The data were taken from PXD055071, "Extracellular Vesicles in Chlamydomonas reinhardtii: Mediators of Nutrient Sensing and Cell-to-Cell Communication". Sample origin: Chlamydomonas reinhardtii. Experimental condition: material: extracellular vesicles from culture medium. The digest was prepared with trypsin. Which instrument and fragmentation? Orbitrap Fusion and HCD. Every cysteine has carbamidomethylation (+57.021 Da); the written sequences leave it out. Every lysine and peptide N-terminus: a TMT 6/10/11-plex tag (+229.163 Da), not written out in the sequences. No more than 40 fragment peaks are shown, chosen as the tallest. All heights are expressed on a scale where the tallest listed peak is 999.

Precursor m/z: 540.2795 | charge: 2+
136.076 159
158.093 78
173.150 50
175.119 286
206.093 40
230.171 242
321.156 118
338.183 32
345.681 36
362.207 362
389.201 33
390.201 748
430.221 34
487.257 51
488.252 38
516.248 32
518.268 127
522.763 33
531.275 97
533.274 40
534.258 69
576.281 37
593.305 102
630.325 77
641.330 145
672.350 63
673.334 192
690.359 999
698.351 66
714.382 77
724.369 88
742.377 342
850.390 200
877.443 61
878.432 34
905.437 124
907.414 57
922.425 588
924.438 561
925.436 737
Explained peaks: 136.076 is Imm-Y; 158.093 is y1-NH3; 175.119 is y1; 230.171 is cleaved tag; 321.156 is y2-NH3; 338.183 is y2; 345.681 is y6++; 362.207 is a1; 390.201 is b1; 487.257 is b2; 516.248 is int PPGTY; 531.275 is prec-H2O++; 576.281 is y5-NH3; 593.305 is y5; 641.330 is b4; 672.350 is y6-H2O; 673.334 is y6-NH3; 690.359 is y6; 714.382 is a5; 724.369 is b5-H2O; 742.377 is b5; 877.443 is a6; 905.437 is b6
First choice: CPPGTYR
Probability: 0.98
Modified residues: only the fixed ones | Elemental formula: C44[13C]4H75N12[15N]O13S | Calculated mass: 1078.5433 Da | Mass error: +1.1 ppm | Backbone bonds with an ion: 5 of 6 | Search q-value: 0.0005 | Measured neutral mass: 1078.544 Da | Order not fixed by the main ion series: P3-G4